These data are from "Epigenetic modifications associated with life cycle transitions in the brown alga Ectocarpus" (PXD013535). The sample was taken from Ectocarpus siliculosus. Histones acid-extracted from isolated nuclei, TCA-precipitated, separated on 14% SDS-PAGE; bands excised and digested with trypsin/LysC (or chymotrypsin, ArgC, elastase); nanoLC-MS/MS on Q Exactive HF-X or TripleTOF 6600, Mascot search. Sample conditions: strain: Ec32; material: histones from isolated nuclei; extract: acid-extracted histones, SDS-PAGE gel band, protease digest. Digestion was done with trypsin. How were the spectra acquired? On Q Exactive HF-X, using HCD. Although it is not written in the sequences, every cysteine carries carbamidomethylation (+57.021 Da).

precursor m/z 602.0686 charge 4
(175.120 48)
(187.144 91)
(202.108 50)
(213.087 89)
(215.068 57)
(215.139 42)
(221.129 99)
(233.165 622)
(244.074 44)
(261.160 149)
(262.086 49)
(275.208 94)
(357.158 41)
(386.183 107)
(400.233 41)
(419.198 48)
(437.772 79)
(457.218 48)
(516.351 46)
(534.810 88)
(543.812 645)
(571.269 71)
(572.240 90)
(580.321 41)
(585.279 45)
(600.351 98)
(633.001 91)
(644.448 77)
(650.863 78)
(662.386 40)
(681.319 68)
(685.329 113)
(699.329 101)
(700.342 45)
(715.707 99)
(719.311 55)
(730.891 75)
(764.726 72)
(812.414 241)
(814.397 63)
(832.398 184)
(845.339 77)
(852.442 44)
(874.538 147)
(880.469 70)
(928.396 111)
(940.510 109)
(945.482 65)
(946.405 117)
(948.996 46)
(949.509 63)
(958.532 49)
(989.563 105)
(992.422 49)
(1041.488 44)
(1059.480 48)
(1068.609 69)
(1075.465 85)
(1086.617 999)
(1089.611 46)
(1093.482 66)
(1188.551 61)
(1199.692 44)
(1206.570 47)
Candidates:
1) LFTFHADICTLPDTEKQIKK (near certain)
Modifications: only the fixed ones
Chemical formula: C109H173N27O32S
Precursor mass error: -0.3 ppm
Intensity explained: 69%
Bond coverage: 13 of 19
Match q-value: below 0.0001
Protein match: Albumin (ALB, P02769)
Precursor neutral mass: 2404.245 Da
What each peak is:
(175.120 48) "n/a"
(187.144 91) "int(TL-CO)"
(202.108 50) "n/a"
(213.087 89) "int(PD)"
(215.068 57) "n/a"
(215.139 42) "int(TL)"
(221.129 99) "n/a"
(233.165 622) "a(2)"
(244.074 44) "int(CT-H2O)"
(261.160 149) "b(2)"
(262.086 49) "int(CT)"
(275.208 94) "y(2)"
(357.158 41) "n/a"
(386.183 107) "int(TFH)"
(400.233 41) "n/a"
(419.198 48) "n/a"
(437.772 79) "y(7)++"
(457.218 48) "int(TFHA)"
(516.351 46) "y(4)"
(534.810 88) "y(9)-H2O++"
(543.812 645) "y(9)++"
(571.269 71) "int(PDTEK)"
(572.240 90) "n/a"
(580.321 41) "n/a"
(585.279 45) "n/a"
(600.351 98) "y(10)++"
(633.001 91) "y(16)+++"
(644.448 77) "y(5)"
(650.863 78) "n/a"
(662.386 40) "n/a"
(681.319 68) "n/a"
(685.329 113) "n/a"
(699.329 101) "int(PDTEKQ)"
(700.342 45) "n/a"
(715.707 99) "y(18)+++"
(719.311 55) "n/a"
(730.891 75) "y(12)++"
(764.726 72) "y(19)+++"
(812.414 241) "n/a"
(814.397 63) "b(7)-H2O"
(832.398 184) "b(7)"
(845.339 77) "n/a"
(852.442 44) "n/a"
(874.538 147) "y(7)"
(880.469 70) "y(15)++"
(928.396 111) "n/a"
(940.510 109) "n/a"
(945.482 65) "b(8)"
(946.405 117) "n/a"
(948.996 46) "y(16)++"
(949.509 63) "n/a"
(958.532 49) "n/a"
(989.563 105) "y(8)"
(992.422 49) "n/a"
(1041.488 44) "n/a"
(1059.480 48) "n/a"
(1068.609 69) "y(9)-H2O"
(1075.465 85) "n/a"
(1086.617 999) "y(9)"
(1089.611 46) "n/a"
(1093.482 66) "n/a"
(1188.551 61) "b(10)-H2O"
(1199.692 44) "y(10)"
(1206.570 47) "b(10)"